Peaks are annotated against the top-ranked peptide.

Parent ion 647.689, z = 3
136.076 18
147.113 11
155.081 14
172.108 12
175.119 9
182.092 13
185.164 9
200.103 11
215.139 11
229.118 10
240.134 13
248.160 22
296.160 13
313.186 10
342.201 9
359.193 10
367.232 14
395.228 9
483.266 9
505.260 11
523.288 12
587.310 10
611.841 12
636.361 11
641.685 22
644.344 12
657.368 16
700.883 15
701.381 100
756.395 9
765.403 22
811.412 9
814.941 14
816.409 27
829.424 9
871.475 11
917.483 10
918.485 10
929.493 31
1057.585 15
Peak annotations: y1 +K (147.113); y2 +T (248.160); y4 +QE (505.260); y6 +PV (701.381); y7 +D (816.409); y8 +L (929.493); y9 +K (1057.585); y11^2 +TE (644.344); y12^2 +L (700.883); y13^2 +E (765.403); y14^2 +V (814.941); y15^2 +L (871.475); b2 +QA (200.103); b3 +L (313.186); y3-18 (359.193); y13-18^2 (756.395); b2-18 (182.092); b3-17 (296.160); b4-17 (395.228); b5-18 (523.288); b11-18^2 (611.841); a2 (172.108); prec-18^3 (641.685); int. LT (215.139); int. VE (229.118); int. LVE (342.201)
Peptide call: QALVELTEKLDPVQETK
Match confidence: 0.99
PTMs: none; Formula: C85H145N21O30; Share of listed intensity explained: 74%; Bond coverage: 12 of 16; Protein match: RNA-binding protein KhpB (khpB, A0ABM5M374); Residues: 49-65; Species: Bacillus atrophaeus

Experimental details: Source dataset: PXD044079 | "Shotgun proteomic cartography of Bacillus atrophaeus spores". This sample is of Bacillus atrophaeus ATCC 9372 origin. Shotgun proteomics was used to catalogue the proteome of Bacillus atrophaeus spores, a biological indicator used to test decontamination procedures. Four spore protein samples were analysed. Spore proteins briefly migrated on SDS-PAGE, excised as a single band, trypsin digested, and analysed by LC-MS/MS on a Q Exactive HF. Sample conditions: strain: ATCC 9372; material: spores; extract: SDS-PAGE single band, trypsin digest. Peptides were generated by digestion with trypsin. Source instrument: Q Exactive HF.